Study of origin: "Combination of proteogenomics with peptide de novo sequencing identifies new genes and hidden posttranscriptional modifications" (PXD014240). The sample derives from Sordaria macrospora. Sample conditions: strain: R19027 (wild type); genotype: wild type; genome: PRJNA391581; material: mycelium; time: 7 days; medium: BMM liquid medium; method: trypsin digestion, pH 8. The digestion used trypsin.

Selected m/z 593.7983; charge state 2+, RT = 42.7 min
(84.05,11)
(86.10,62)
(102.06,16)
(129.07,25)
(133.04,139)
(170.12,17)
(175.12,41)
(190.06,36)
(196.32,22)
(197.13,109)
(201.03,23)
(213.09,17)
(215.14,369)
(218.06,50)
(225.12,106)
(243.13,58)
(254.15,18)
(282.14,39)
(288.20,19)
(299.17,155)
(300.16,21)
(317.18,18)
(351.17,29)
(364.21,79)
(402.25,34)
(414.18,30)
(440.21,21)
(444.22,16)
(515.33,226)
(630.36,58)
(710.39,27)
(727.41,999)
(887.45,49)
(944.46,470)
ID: EIGC(+57.02)PDLNIR [0.99]
Calculated mass: 1185.5812 Da
Observed mass: 1185.582 Da
Marked peaks:
(84.05,11) (Imm-E-H2O)
(86.10,62) (Imm-L/I)
(102.06,16) (a1)
(129.07,25) (?)
(133.04,139) (Imm-C(cam))
(170.12,17) (?)
(175.12,41) (y1)
(190.06,36) (int(GC(+57.02)-CO))
(196.32,22) (?)
(197.13,109) (?)
(201.03,23) (?)
(213.09,17) (int(PD))
(215.14,369) (a2)
(218.06,50) (int(GC(+57.02)))
(225.12,106) (b2-H2O)
(243.13,58) (b2)
(254.15,18) (?)
(282.14,39) (b3-H2O)
(288.20,19) (y2)
(299.17,155) (?)
(300.16,21) (b3)
(317.18,18) (?)
(351.17,29) (?)
(364.21,79) (y6++)
(402.25,34) (y3)
(414.18,30) (?)
(440.21,21) (int(PDLN))
(444.22,16) (y7++)
(515.33,226) (y4)
(630.36,58) (y5)
(710.39,27) (y6-NH3)
(727.41,999) (y6)
(887.45,49) (y7)
(944.46,470) (y8)